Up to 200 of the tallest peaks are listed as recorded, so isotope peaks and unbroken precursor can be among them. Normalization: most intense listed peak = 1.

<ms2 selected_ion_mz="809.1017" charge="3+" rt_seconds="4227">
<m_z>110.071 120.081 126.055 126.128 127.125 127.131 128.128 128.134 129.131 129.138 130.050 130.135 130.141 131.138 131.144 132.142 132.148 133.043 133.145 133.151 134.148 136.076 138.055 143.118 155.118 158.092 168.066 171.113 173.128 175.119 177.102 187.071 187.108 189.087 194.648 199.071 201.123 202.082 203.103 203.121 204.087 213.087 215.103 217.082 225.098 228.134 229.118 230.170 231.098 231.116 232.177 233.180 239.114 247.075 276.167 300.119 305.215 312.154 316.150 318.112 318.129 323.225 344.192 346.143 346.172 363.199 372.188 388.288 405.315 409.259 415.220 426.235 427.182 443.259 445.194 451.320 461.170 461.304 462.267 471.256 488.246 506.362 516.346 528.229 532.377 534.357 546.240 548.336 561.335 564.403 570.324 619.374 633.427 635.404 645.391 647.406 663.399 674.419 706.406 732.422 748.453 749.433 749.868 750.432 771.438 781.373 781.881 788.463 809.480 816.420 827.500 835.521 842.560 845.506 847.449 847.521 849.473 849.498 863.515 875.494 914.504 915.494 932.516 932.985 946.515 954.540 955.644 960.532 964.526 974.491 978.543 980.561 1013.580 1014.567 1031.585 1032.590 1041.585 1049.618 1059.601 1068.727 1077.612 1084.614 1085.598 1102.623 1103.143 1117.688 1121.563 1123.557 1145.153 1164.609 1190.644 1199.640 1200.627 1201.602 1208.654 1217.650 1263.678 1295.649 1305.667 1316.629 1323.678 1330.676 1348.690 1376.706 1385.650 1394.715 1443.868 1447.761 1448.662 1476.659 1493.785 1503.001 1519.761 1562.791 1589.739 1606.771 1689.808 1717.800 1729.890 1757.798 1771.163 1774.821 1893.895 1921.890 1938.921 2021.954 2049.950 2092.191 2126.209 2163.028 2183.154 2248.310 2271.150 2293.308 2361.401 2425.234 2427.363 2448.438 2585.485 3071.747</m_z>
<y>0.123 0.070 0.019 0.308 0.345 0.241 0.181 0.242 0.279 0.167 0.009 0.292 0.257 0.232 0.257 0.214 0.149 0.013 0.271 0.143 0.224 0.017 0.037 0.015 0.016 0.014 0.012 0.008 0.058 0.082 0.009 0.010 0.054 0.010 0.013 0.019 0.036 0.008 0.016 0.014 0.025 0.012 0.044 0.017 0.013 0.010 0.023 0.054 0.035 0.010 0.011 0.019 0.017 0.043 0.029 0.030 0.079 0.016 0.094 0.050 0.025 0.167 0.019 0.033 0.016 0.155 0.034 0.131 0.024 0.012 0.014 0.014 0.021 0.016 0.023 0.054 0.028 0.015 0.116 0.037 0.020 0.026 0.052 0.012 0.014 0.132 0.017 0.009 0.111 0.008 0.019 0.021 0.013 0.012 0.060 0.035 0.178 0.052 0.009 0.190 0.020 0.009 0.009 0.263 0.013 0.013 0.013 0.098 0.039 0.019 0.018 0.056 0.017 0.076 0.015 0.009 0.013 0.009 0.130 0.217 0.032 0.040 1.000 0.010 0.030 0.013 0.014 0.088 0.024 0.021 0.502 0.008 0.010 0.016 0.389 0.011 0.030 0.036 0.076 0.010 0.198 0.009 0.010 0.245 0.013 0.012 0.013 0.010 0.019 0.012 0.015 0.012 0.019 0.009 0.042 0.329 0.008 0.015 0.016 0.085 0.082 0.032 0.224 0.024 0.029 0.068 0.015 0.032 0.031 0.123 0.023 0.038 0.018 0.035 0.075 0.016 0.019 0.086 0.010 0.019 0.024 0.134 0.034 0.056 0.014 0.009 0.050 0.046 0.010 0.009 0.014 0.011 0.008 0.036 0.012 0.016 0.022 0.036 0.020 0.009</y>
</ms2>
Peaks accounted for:
  126.128 reporter ion
  127.125 reporter ion
  127.131 reporter ion
  128.128 reporter ion
  128.134 reporter ion
  129.131 reporter ion
  129.138 reporter ion
  130.135 reporter ion
  130.141 reporter ion
  131.138 reporter ion
  131.144 reporter ion
  132.142 reporter ion
  132.148 reporter ion
  133.145 reporter ion
  133.151 reporter ion
  134.148 reporter ion
  143.118 internal AV-CO
  158.092 y1-NH3
  171.113 internal AV
  173.128 internal SI-CO
  175.119 y1
  187.071 internal DA
  187.108 internal VS
  189.087 internal ST
  199.071 internal ES-H2O
  201.123 internal SI
  202.082 internal SN
  203.103 internal TE-CO
  203.121 internal VM-CO
  213.087 internal TE-H2O
  215.103 internal DV
  217.082 internal ES
  228.134 internal NI
  229.118 internal ID
  231.098 internal TE
  231.116 internal VM
  247.075 internal MD
  276.167 y2
  300.119 internal TES-H2O
  305.215 tag ion
  316.150 internal SID
  318.112 internal MDA
  318.129 internal TES
  346.143 internal DVM
  346.172 y3-NH3
  363.199 y3
  372.188 internal GSNI
  405.315 a1
  415.220 internal SIDV
  445.194 internal ESID
  461.170 internal DVMD
  462.267 y4
  506.362 a2
  516.346 b2-H2O
  534.357 b2
  561.335 y5
  635.404 a3
  645.391 b3-H2O
  663.399 b3
  674.419 y6
  732.422 b4-H2O
  750.432 b4
  771.438 y7-NH3
  788.463 y7
  835.521 a5
  845.506 b5-H2O
  863.515 b5
  875.494 y8
  914.504 y9-H2O
  915.494 y9-NH3
  932.516 y9
  932.985 b15²⁺
  960.532 b6-H2O
  978.543 b6
  1013.580 y10-H2O
  1014.567 y10-NH3
  1031.585 y10
  1032.590 y10 13C
  1049.618 a7
  1059.601 b7-H2O
  1077.612 b7
  1084.614 y11-H2O
  1085.598 y11-NH3
  1102.623 y11
  1190.644 b8-H2O
  1199.640 y12-H2O
  1200.627 y12-NH3
  1208.654 b8
  1217.650 y12
  1305.667 b9-H2O
  1323.678 b9
  1330.676 y13-H2O
  1348.690 y13
  1376.706 b10-H2O
  1394.715 b10
  1447.761 y14
  1493.785 b11
  1562.791 y15
First choice: K[TMTpro]TESIDVMDAVGSNIVVSTR (firm)
Molecular formula: C96[13C]7H178N26[15N]2O36S
Precursor error: -0.9 ppm
Explained intensity: 79%
Taxon: Rattus norvegicus
Measured neutral mass: 2424.283 Da
Stretches of unproven order: K1-T2

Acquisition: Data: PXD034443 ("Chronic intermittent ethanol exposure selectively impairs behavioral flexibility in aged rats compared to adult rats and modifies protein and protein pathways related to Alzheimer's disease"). Source organism: Rattus norvegicus. The sample: material: hippocampus; time: young adult (8 weeks old at start); tmt mix: ethanol gavage and water gavage rats; fraction: 21. The protease used was trypsin. Spectra from Q Exactive HF.